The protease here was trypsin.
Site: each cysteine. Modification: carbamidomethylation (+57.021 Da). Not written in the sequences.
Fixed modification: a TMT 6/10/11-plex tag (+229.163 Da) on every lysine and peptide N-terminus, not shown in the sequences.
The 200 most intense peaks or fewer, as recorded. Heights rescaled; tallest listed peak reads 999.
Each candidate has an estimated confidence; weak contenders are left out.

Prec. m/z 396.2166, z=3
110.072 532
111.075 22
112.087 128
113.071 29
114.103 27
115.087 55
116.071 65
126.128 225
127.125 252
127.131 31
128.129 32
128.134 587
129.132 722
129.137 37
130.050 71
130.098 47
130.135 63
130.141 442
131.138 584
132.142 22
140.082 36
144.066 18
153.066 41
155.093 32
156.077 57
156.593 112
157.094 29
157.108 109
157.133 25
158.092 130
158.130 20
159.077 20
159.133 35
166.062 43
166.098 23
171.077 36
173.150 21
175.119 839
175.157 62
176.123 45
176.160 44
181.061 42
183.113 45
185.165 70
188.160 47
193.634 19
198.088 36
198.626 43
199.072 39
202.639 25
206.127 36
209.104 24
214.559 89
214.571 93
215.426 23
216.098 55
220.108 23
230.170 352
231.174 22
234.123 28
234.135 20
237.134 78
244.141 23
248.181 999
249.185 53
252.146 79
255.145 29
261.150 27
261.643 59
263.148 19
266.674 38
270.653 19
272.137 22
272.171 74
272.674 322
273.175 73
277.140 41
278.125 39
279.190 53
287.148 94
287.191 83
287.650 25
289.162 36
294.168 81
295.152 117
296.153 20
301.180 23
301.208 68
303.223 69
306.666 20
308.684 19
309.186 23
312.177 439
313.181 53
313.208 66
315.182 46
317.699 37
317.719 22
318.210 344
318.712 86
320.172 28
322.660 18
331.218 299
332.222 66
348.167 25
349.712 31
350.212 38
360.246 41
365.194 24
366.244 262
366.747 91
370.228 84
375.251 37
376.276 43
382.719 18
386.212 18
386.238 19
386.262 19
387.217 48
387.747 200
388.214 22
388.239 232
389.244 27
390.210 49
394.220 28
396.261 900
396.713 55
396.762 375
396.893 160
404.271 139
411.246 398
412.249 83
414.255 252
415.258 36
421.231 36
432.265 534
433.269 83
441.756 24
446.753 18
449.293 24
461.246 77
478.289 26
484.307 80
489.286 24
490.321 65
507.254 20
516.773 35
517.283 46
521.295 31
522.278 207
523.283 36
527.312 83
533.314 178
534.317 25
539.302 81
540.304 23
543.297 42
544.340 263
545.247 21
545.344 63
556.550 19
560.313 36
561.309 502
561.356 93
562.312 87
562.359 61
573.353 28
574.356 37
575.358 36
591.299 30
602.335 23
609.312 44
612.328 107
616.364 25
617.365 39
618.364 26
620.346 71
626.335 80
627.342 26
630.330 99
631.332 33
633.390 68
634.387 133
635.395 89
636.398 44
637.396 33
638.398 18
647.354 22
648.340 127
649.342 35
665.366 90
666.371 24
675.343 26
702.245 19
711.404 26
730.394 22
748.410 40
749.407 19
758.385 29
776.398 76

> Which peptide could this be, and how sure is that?
TTESQVHR
ID confidence: very high, 99%

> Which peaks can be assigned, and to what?
175.119 [y1], 312.177 [y2], 156.593 [y2^2+], 411.246 [y3], 206.127 [y3^2+], 539.302 [y4], 626.335 [y5], 331.218 [b1], 432.265 [b2], 561.309 [b3], 648.340 [b4], 776.398 [b5], 157.108 [y1-H2O], 158.092 [y1-NH3], 294.168 [y2-H2O], 295.152 [y2-NH3], 394.220 [y3-NH3], 521.295 [y4-H2O], 522.278 [y4-NH3], 261.643 [y4-NH3^2+], 609.312 [y5-NH3], 414.255 [b2-H2O], 543.297 [b3-H2O], 630.330 [b4-H2O], 758.385 [b5-H2O], 303.223 [a1], 404.271 [a2], 533.314 [a3], 620.346 [a4], 390.210 [prec-H2O^3+], 198.088 [int SQ-H2O], 216.098 [int SQ], 237.134 [int VH], 365.194 [int QVH], 110.072 [immonium H], 112.087 [immonium R-NH3], 230.170 [cleaved tag], 126.128 [reporter ion], 127.125 [reporter ion], 127.131 [reporter ion], 128.129 [reporter ion], 128.134 [reporter ion], 129.132 [reporter ion], 129.137 [reporter ion], 130.135 [reporter ion], 130.141 [reporter ion], 131.138 [reporter ion], 111.075 [immonium H M+1], 132.142 [reporter ion M+1], 157.094 [y2^2+ M+1], 176.123 [y1 M+1], 231.174 [cleaved tag M+1], 296.153 [y2-NH3 M+1], 313.181 [y2 M+1], 332.222 [b1 M+1], 412.249 [y3 M+1], 415.258 [b2-H2O M+1], 433.269 [b2 M+1], 523.283 [y4-NH3 M+1], 534.317 [a3 M+1], 540.304 [y4 M+1], 562.312 [b3 M+1], 627.342 [y5 M+1], 631.332 [b4-H2O M+1], 649.342 [b4 M+1]

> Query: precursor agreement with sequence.
m/z (calc) = 396.2174; error = -2.1 ppm.

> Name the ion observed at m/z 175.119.
The peak at m/z 175.119 is y1: the last residue (R), charge 1+.

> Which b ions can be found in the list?
b1, b2, b3, b4 and b5.

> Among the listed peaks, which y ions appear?
y1, y2, y3, y4 and y5.